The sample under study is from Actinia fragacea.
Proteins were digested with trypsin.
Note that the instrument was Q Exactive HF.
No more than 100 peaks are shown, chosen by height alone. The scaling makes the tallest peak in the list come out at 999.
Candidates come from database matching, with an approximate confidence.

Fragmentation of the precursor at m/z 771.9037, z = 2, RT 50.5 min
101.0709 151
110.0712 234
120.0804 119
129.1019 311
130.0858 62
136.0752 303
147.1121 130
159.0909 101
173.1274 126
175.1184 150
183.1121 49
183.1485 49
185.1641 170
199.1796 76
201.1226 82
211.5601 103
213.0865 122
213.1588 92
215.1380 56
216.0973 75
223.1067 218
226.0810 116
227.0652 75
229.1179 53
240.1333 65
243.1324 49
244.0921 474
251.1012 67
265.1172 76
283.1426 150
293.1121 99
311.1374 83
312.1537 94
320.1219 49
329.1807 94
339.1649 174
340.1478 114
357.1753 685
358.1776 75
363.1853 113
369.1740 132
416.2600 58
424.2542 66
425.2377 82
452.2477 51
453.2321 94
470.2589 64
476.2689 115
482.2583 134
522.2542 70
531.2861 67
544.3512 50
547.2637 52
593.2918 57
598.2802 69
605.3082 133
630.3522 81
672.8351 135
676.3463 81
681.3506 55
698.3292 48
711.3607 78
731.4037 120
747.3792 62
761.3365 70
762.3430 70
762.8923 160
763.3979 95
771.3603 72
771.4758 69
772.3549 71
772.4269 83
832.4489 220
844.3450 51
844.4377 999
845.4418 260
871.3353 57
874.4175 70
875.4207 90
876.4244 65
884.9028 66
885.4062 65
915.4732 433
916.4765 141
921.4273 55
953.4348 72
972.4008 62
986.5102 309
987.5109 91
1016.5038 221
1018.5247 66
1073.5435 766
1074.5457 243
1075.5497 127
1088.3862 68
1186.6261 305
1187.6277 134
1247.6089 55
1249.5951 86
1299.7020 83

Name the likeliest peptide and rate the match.
QDLLSAAPAAEISEK [99%]

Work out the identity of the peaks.
a1 101.0709
y1-H2O 129.1019
y1-NH3 130.0858
y1 147.1121
int LS-CO 173.1274
int LS-H2O 183.1121
int LS 201.1226
int EI-CO 215.1380
a2 216.0973
b2-H2O 226.0810
b2-NH3 227.0652
int DL 229.1179
int AAP 240.1333
int EI 243.1324
b2 244.0921
a3 329.1807
b3-H2O 339.1649
b3-NH3 340.1478
b3 357.1753
b3 M+1 358.1776
y3 363.1853
int PAAE 369.1740
b4-H2O 452.2477
b4-NH3 453.2321
b4 470.2589
y4 476.2689
int PAAEI 482.2583
y5 605.3082
y6 676.3463
b7-H2O 681.3506
y7 747.3792
precursor-H2O++ 762.8923
precursor-H2O++ M+1 763.3979
y8 844.4377
y8 M+1 845.4418
y9 915.4732
y9 M+1 916.4765
y10 986.5102
y10 M+1 987.5109
y11 1073.5435
y11 M+1 1074.5457
y11 M+2 1075.5497
y12 1186.6261
y12 M+1 1187.6277
y13 1299.7020

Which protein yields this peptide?
ADP-ribosylation factor-like protein 3 (LOC116293737, A0A6P8HPQ4, Actinia tenebrosa), residues 129 to 143.

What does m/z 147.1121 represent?
m/z: 147.1121 | Ion: y1 | Description: the last residue (K), charge 1+

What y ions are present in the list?
y1, y3, y4, y5, y6, y7, y8, y9, y10, y11, y12 and y13.